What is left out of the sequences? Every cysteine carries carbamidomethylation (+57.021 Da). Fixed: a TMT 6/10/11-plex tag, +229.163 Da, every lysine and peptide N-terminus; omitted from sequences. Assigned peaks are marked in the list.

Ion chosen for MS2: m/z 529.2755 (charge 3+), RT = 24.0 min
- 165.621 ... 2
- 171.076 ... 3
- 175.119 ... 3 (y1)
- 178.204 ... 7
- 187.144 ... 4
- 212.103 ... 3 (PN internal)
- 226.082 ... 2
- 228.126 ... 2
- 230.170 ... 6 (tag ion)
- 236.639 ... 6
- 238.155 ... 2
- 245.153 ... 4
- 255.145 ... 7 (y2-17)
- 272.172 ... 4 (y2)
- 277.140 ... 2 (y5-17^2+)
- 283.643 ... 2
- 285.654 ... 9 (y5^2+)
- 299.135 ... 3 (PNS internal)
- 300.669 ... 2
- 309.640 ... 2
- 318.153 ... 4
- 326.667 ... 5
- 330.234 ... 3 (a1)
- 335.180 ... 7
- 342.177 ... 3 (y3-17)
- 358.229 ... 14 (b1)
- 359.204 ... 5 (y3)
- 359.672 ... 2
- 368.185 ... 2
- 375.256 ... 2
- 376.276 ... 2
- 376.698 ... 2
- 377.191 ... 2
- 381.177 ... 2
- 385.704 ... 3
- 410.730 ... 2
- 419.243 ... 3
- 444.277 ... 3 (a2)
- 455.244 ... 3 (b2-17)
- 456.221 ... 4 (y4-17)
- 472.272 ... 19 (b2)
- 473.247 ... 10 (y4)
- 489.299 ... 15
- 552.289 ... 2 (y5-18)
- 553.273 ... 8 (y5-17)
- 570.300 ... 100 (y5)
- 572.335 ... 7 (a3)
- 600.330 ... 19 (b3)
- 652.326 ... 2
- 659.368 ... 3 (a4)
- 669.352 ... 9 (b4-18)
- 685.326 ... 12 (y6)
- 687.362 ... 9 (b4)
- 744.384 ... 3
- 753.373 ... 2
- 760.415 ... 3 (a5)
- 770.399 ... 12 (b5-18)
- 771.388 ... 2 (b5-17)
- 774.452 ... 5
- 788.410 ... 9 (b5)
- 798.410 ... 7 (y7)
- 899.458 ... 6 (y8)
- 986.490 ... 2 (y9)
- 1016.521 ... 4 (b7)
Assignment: QNQSTLDPNSPR (99%)
PTMs: only the fixed ones
Elemental formula: C62[13C]4H109N20[15N]O24
Monoisotopic mass: 1584.8059 Da
Precursor error: -0.8 ppm
Backbone bonds with an ion: 11 of 11
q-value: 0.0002
Protein's organism: Mus musculus
Stretches of unproven order: none

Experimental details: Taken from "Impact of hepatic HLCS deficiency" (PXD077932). Source species: Mus musculus. Sample conditions: run type: fraction series; material: liver; genotype: Hlcs floxed; time: 24 h fasted; tmt mix: eGFP-injected control and iCre-injected Hlcs liver knockout; fraction: 4. Proteolysis: trypsin. Fragmentation: HCD; instrument: Orbitrap Fusion Lumos.